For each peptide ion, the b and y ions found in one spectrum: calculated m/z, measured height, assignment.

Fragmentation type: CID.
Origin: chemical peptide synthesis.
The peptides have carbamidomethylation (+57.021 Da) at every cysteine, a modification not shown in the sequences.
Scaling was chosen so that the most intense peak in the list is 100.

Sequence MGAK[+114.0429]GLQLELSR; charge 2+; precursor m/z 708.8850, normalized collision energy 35
260.106 3.00 b3
262.151 10.00 y2
375.235 20.00 y3
502.244 34.01 b4
504.278 30.00 y4
559.266 8.00 b5
579.336 35.01 y9 2+
614.854 31.01 y10 2+
617.362 32.01 y5
643.365 21.00 y11 2+
672.350 23.00 b6
745.420 35.01 y6
800.408 14.00 b7
858.504 17.00 y7
913.492 15.00 b8
915.526 100.00 y8
1042.535 14.00 b9
1155.619 11.00 b10
1157.664 4.00 y9
1242.651 5.00 b11
1285.722 2.00 y11

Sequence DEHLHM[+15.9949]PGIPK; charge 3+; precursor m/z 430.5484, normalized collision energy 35
147.113 4.44 y1
244.166 20.00 y2
245.077 31.10 b2
256.166 20.00 y5 2+
316.643 28.88 b5 2+
329.683 31.10 y6 2+
357.250 6.67 y3
382.136 17.77 b3
390.161 100.00 b6 2+
398.213 20.00 y7 2+
414.271 6.67 y4
454.755 35.55 y8 2+
467.198 26.66 b8 2+
495.220 4.44 b4
511.324 75.54 y5
523.740 82.23 b9 2+
572.266 15.55 b10 2+
587.805 2.22 y10 2+
632.279 28.88 b5
658.359 8.89 y6
779.314 4.44 b6
1046.472 2.22 b9

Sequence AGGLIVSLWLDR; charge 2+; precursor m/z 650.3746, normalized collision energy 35
290.146 10.00 y2
299.171 16.00 b4
395.216 2.00 y6 2+
403.230 18.99 y3
412.255 33.01 b5
444.751 2.00 y7 2+
501.293 4.00 y8 2+
511.324 45.00 b6
557.835 8.00 y9 2+
586.345 34.01 y10 2+
589.309 60.01 y4
598.356 23.00 b7
614.856 20.00 y11 2+
702.393 21.00 y5
711.440 22.00 b8
789.425 85.01 y6
888.494 100.00 y7
897.519 15.00 b9
1001.578 37.99 y8
1010.603 12.00 b10
1125.630 4.00 b11

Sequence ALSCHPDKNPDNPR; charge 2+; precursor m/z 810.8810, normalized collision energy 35
272.160 5.00 b3
386.215 34.01 y3
478.233 9.00 y8 2+
501.242 2.00 y4
526.760 2.00 y9 2+
569.250 27.00 b5
595.289 8.00 y10 2+
598.294 29.00 y5
666.303 3.00 b6
675.299 9.00 b12 2+
712.337 20.00 y6
718.820 22.00 y12 2+
775.362 7.00 y13 2+
781.330 28.00 b7
840.432 42.99 y7
909.425 11.00 b8
955.459 8.00 y8
1023.468 8.00 b9
1052.512 100.00 y9
1189.571 6.00 y10
1235.547 45.00 b11
1349.602 9.00 y11

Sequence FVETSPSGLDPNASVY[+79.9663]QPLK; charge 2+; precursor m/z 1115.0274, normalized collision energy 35
357.250 7.00 y3
477.234 1.00 b4
485.308 3.00 y4
564.266 5.00 b5
656.303 1.00 y11 2+
728.338 16.00 y5
748.351 2.00 b7
784.871 1.00 y14 2+
805.373 1.00 b8
827.406 10.00 y6
833.398 25.00 y15 2+
876.914 17.00 y16 2+
914.438 18.99 y7
918.457 15.00 b9
927.438 12.00 y17 2+
985.475 9.00 y8
991.959 10.00 y18 2+
1033.484 38.99 b10
1041.493 2.00 y19 2+
1099.518 5.00 y9
1196.571 100.00 y10
1244.579 4.00 b12
1311.598 45.00 y11
1315.616 9.00 b13
1402.649 4.00 b14
1424.682 7.00 y12
1481.704 12.00 y13
1501.717 9.00 b15
1568.736 6.00 y14
1665.788 50.98 y15
1744.747 4.00 b16
1752.820 5.00 y16
1853.868 2.00 y17
1872.805 9.00 b17

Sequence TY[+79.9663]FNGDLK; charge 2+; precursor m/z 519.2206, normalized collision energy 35
260.197 39.99 y2
345.085 62.99 b2
347.182 1.00 y6 2+
375.224 3.00 y3
432.245 11.00 y4
468.697 1.00 y7 2+
492.153 16.00 b3
546.288 17.00 y5
606.196 7.00 b4
663.217 2.00 b5
693.357 100.00 y6
778.244 52.00 b6
891.328 4.00 b7
936.386 7.00 y7

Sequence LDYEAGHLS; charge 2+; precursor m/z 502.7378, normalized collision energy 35
219.134 3.00 y2
229.118 40.99 b2
242.629 1.00 y5 2+
356.193 5.00 y3
388.682 54.98 y7 2+
392.182 15.00 b3
393.674 5.00 b7 2+
413.214 35.01 y4
446.196 5.00 y8 2+
450.217 24.00 b8 2+
484.251 81.01 y5
521.224 16.00 b4
592.261 16.00 b5
613.294 33.01 y6
649.283 3.00 b6
776.357 100.00 y7
786.342 8.00 b7
891.384 14.00 y8
899.426 6.00 b8

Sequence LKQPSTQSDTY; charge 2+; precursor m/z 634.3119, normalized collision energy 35
182.081 3.30 y1
242.186 41.75 b2
283.129 23.07 y2
370.245 71.44 b3
398.156 3.30 y3
467.298 19.78 b4
485.188 9.89 y4
493.251 7.69 b9 2+
543.775 95.61 b10 2+
554.330 17.58 b5
577.770 6.59 y10 2+
613.246 14.28 y5
655.377 14.28 b6
714.294 17.58 y6
783.436 38.45 b7
801.326 6.59 y7
870.468 10.99 b8
898.379 100.00 y8
985.495 34.06 b9
1026.438 78.03 y9
1086.543 16.48 b10
1154.532 2.20 y10

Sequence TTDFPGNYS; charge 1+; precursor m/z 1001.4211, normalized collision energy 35
465.198 1.00 b4
537.230 100.00 y5
562.251 2.00 b5
619.272 2.00 b6
684.299 20.00 y6
733.315 11.00 b7
799.326 5.00 y7
896.378 75.98 b8

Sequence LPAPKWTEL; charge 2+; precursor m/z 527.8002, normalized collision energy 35
211.144 10.00 b2
254.168 1.00 b5 2+
261.145 5.00 y2
282.181 11.00 b3
362.192 2.00 y3
379.234 12.00 b4
387.213 4.00 y6 2+
397.732 21.00 b7 2+
422.732 10.00 y7 2+
462.253 34.01 b8 2+
471.258 100.00 y8 2+
507.329 3.00 b5
548.271 2.00 y4
676.366 2.00 y5
693.408 2.00 b6
773.419 33.01 y6
794.456 17.00 b7
844.456 21.00 y7
923.499 13.00 b8
941.509 6.00 y8